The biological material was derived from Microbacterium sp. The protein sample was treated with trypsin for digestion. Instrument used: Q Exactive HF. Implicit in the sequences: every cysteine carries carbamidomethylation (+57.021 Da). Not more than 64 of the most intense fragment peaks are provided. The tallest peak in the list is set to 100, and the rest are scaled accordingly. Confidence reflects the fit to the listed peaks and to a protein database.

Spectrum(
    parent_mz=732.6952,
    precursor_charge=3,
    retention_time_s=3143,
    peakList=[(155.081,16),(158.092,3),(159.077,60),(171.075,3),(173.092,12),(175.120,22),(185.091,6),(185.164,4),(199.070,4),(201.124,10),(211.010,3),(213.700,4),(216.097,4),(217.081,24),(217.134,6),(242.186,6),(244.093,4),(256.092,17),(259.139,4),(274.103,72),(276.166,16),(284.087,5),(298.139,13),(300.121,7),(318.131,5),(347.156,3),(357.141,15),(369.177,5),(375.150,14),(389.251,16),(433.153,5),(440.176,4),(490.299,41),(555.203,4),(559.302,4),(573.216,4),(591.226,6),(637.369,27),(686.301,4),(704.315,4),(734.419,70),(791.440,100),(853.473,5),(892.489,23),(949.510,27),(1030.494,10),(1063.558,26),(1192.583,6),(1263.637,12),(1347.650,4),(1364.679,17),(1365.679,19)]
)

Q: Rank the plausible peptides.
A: TGDTTDLKTAENGTGPFTLTR
Match probability: 0.99

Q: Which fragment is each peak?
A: 155.08 GP internal; 158.09 y1-NH3; 159.08 b2; 173.09 TA internal; 175.12 y1; 199.07 DT-H2O internal; 216.10 GTG internal; 217.08 DT internal; 242.19 LK internal; 244.09 EN internal; 256.09 b3-H2O; 259.14 y2-NH3; 274.10 b3; 276.17 y2; 300.12 DTT-H2O internal; 318.13 DTT internal; 347.16 a4; 357.14 b4-H2O; 375.15 b4; 389.25 y3; 490.30 y4; 573.22 b6-H2O; 591.23 b6; 637.37 y5; 686.30 b7-H2O; 704.32 b7; 734.42 y6; 791.44 y7; 892.49 y8; 949.51 y9; 1063.56 y10; 1263.64 y12; 1347.65 y13-NH3; 1364.68 y13; 1365.68 y13 M+1

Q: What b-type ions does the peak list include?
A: b2, b3, b4, b6 and b7.

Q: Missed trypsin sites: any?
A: The count is 1, after K8.

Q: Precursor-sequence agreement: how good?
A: m/z (calc) = 732.6975; error = -3.1 ppm.